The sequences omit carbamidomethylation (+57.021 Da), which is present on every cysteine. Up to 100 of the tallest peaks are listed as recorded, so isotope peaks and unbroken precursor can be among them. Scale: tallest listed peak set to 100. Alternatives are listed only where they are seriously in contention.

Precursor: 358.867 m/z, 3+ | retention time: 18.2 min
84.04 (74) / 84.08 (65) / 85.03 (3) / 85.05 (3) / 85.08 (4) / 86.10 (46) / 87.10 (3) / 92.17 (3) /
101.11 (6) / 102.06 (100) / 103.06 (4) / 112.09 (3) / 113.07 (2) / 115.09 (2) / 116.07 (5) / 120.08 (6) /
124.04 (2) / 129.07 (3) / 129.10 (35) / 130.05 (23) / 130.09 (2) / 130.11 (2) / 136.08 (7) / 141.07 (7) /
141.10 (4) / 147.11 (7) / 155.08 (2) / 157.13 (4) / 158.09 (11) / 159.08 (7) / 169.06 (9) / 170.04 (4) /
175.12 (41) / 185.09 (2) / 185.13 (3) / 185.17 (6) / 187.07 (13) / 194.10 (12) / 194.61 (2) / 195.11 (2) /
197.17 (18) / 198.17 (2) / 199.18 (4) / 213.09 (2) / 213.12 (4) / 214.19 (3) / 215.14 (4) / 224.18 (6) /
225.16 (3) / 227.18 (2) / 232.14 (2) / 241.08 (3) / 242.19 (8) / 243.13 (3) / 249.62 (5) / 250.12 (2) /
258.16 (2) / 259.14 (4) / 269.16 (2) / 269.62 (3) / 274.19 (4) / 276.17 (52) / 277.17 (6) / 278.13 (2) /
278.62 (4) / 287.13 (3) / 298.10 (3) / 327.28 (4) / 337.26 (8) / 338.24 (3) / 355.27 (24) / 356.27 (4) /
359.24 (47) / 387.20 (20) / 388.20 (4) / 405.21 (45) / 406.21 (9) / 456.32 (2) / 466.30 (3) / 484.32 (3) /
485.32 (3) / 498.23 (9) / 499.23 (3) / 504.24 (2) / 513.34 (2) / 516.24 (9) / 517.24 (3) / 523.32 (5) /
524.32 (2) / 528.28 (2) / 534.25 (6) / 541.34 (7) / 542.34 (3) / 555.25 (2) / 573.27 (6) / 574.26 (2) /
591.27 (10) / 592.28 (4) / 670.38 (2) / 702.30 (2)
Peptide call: KLLEGEETR
Conf.: 99%
PTMs: none
Cleavages seen: 7 of 8
Precursor neutral mass: 1073.579 Da
Peak assignments:
175.12: y1 +R
276.17: y2 +T
405.21: y3 +E
534.25: y4 +E
591.27: y5 +G
242.19: b2 +KL
355.27: b3 +L
484.32: b4 +E
541.34: b5 +G
670.38: b6 +E
158.09: y1-NH3
258.16: y2-H2O
259.14: y2-NH3
387.20: y3-H2O
194.10: y3-H2O^2
516.24: y4-H2O
573.27: y5-H2O
287.13: y5-H2O^2
224.18: b2-H2O
225.16: b2-NH3
337.26: b3-H2O
338.24: b3-NH3
466.30: b4-H2O
523.32: b5-H2O
101.11: a1
214.19: a2
327.28: a3
456.32: a4
513.34: a5
159.08: int. EG-CO
169.06: int. EG-H2O
187.07: int. EG
199.18: int. LL-CO
215.14: int. LE-CO
227.18: int. LL
243.13: int. LE
84.04: Imm-E-H2O
84.08: Imm-K-NH3
86.10: Imm-L/I
102.06: Imm-E
112.09: Imm-R-NH3
85.05: Imm-E-H2O iso1
85.08: Imm-K-NH3 iso1
87.10: Imm-L/I iso1
103.06: Imm-E iso1
194.61: y3-H2O^2 iso1
277.17: y2 iso1
356.27: b3 iso1
406.21: y3 iso1
517.24: y4-H2O iso1
542.34: b5 iso1
592.28: y5 iso1

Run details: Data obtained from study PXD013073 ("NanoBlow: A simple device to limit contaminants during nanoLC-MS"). Organism: Mus musculus. Conditions of this sample: material: brain tryptic digest; dose: 100 ng peptide injected. Enzyme: trypsin. The fragmentation method was HCD, and the measurements were made on Q Exactive.